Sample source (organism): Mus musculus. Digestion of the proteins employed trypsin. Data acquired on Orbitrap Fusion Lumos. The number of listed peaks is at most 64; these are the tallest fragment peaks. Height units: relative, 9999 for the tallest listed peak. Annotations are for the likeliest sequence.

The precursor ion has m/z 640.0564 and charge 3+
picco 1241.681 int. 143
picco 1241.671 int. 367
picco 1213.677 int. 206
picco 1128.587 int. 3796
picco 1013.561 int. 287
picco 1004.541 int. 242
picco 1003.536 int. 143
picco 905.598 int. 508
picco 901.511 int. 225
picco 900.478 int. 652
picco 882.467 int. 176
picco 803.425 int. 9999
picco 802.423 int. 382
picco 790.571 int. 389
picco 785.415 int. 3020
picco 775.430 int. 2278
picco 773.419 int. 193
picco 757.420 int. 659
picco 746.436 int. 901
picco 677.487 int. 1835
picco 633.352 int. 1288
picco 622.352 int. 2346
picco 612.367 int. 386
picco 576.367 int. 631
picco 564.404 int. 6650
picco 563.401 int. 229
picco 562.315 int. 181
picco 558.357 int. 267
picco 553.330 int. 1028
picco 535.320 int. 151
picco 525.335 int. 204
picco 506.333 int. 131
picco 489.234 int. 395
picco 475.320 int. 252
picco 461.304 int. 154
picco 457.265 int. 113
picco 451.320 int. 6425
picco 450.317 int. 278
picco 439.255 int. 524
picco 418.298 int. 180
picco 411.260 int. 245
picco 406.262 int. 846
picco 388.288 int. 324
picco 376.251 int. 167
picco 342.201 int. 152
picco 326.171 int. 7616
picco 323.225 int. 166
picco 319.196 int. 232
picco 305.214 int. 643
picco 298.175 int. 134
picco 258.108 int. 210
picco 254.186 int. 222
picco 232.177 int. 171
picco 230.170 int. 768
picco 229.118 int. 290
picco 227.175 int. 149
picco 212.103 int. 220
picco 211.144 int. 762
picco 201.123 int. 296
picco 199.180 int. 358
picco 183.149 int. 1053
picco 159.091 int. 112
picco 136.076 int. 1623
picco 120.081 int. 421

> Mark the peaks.
451.320 y1+; 564.404 y2+; 677.487 y3+; 790.571 y4+; 905.598 y5+; 406.262 b1+; 553.330 b2+; 803.425 b4+; 900.478 b5+; 1013.561 b6+; 1128.587 b7+; 1241.671 b8+; 535.320 b2-H2O+; 622.352 b3-H2O+; 785.415 b4-H2O+; 882.467 b5-H2O+; 525.335 a2+; 612.367 a3+; 775.430 a4+; 1213.677 a8+; 183.149 PL-CO internal; 199.180 LL-CO internal; 201.123 LD-CO internal; 211.144 PL internal; 227.175 LL internal; 229.118 LD internal; 326.171 PLD internal; 342.201 LDL internal; 439.255 PLDL internal; 489.234 YPLD internal; 120.081 imm. F; 136.076 imm. Y; 305.214 whole tag

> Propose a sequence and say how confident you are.
(tmtpro)-TFSYPLDLLLK(tmtpro)
Match confidence: 99%
Also possible: none close

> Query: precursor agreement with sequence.
Computed m/z 640.0564, giving +0.1 ppm error.

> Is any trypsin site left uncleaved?
It has none.